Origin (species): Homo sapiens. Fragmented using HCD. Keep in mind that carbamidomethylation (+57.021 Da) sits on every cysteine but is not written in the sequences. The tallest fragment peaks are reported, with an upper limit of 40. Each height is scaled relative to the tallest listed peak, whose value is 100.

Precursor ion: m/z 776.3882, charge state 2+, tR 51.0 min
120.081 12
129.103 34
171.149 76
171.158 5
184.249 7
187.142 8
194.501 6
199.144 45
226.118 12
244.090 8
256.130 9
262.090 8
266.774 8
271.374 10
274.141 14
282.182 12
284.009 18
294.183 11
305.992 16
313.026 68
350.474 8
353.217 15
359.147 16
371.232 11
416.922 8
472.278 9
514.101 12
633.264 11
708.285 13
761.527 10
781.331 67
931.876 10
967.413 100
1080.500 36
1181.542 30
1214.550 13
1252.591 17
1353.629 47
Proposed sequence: VVTATLWGEDADKF
Estimated confidence: near certain
Alternatives: none
Molecular formula: C71H106N16O23
Monoisotopic mass: 1550.7617 Da
Intensity explained: 62%
Backbone bonds with an ion: 7 of 13
Source protein: Replication protein A 70 kDa DNA-binding subunit (RPA1, P27694)
Organism: Homo sapiens
Order taken from the database: G8-D12, K13-F14
Fragment annotation: imm. F at 120.081, a2 at 171.149, b2 at 199.144, TAT-H2O internal at 256.130, TAT internal at 274.141, b3-H2O at 282.182, y2 at 294.183, b4-H2O at 353.217, b4 at 371.232, b5 at 472.278, y7 at 781.331, y8 at 967.413, y9 at 1080.500, y10 at 1181.542, y11 at 1252.591, y12 at 1353.629